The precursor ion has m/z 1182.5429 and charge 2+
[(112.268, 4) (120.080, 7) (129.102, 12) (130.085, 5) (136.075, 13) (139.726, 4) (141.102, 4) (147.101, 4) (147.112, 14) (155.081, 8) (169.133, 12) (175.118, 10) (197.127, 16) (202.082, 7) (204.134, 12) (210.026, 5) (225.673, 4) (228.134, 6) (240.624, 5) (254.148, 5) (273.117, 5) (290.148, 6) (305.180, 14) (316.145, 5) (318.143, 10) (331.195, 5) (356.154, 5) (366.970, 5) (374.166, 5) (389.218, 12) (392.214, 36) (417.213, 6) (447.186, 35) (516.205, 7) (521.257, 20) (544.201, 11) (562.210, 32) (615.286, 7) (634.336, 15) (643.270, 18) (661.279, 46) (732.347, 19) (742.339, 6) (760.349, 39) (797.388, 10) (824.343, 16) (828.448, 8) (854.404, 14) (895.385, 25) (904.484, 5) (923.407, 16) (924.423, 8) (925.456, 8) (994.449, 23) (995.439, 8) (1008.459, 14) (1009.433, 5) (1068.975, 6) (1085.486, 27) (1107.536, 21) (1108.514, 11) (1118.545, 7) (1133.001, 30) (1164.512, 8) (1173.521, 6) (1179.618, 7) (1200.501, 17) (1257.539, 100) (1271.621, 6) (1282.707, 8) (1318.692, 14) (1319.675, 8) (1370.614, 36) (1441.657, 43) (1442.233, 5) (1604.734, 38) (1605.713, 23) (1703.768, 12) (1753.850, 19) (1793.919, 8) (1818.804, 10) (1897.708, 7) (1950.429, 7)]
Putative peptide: VPGYEDVYAIGDC(cam)AGYLESTGK [0.99]
Formula: C104H154N24O37S
Error: +3.6 ppm
Matched intensity: 67%
Order not shown by the fragments: A14-G15
Marked peaks: [(147.112, "y1"), (204.134, "y2"), (305.180, "y3"), (392.214, "y4"), (521.257, "y5"), (634.336, "y6"), (797.388, "y7"), (925.456, "y9"), (1085.486, "y10"), (1200.501, "y11"), (1257.539, "y12"), (1370.614, "y13"), (1441.657, "y14"), (1604.734, "y15"), (1703.768, "y16"), (1818.804, "y17"), (1133.001, "y21(2+)"), (197.127, "b2"), (254.148, "b3"), (417.213, "b4"), (661.279, "b6"), (760.349, "b7"), (923.407, "b8"), (994.449, "b9"), (1107.536, "b10"), (129.102, "y1-H2O"), (130.085, "y1-NH3"), (643.270, "b6-H2O"), (742.339, "b7-H2O"), (169.133, "a2"), (389.218, "a4"), (1173.521, "parent-H2O(2+)"), (155.081, "int. PG"), (318.143, "int. PGY"), (447.186, "int. PGYE"), (562.210, "int. PGYED"), (136.075, "immonium Y")]

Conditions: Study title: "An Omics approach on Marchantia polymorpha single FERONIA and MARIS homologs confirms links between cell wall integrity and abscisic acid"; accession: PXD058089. The analysed material came from Marchantia polymorpha. Recorded for this sample: run type: fraction series; material: thallus with rhizoids; pooled conditions: Tak-1, Tak-2, Mpfer-1, Mpmri-1; extract: strong cation exchange fractionation; fraction: SCX fraction 5. Digestion of the proteins employed trypsin. The fragmentation method was HCD, and the measurements were made on Q Exactive Plus.